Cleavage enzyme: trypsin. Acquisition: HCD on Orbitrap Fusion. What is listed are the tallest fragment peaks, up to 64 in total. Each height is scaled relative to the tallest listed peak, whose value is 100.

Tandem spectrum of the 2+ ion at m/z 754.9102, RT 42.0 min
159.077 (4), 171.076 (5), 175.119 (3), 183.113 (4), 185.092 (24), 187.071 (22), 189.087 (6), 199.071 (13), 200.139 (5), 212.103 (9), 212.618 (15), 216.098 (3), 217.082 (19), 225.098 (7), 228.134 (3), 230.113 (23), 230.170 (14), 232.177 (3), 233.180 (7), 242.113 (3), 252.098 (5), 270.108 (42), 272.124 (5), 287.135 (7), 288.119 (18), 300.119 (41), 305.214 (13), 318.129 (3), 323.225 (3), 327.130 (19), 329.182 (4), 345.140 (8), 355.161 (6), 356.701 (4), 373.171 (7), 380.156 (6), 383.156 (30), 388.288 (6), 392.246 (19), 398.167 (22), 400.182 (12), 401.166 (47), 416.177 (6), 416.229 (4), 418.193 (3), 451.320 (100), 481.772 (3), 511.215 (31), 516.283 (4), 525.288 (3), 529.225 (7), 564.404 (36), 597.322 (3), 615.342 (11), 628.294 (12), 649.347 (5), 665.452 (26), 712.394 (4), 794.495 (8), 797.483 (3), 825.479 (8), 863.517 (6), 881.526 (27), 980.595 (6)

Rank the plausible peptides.
(ac)-AADTQVSETLK(tmtpro), 99%

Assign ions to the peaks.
{"159.077": "int(AD-CO)", "185.092": "b2", "187.071": "int(AD)", "189.087": "int(DT-CO)", "199.071": "int(DT-H2O)", "200.139": "int(QV-CO)", "212.103": "int(TQ-H2O)", "217.082": "int(DT)", "228.134": "int(QV)", "230.113": "int(TQ)", "270.108": "int(ADT-H2O)", "272.124": "a3", "288.119": "int(ADT)", "300.119": "b3", "305.214": "tag ion", "318.129": "int(SET)", "327.130": "int(DTQ-H2O)", "329.182": "int(TQV)", "345.140": "int(DTQ)", "373.171": "a4", "383.156": "b4-H2O", "401.166": "b4", "416.177": "int(ADTQ)", "451.320": "y1", "511.215": "b5-H2O", "529.225": "b5", "564.404": "y2", "628.294": "b6", "665.452": "y3", "794.495": "y4", "863.517": "y5-H2O", "881.526": "y5", "980.595": "y6"}

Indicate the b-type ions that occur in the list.
b2, b3, b4, b5 and b6.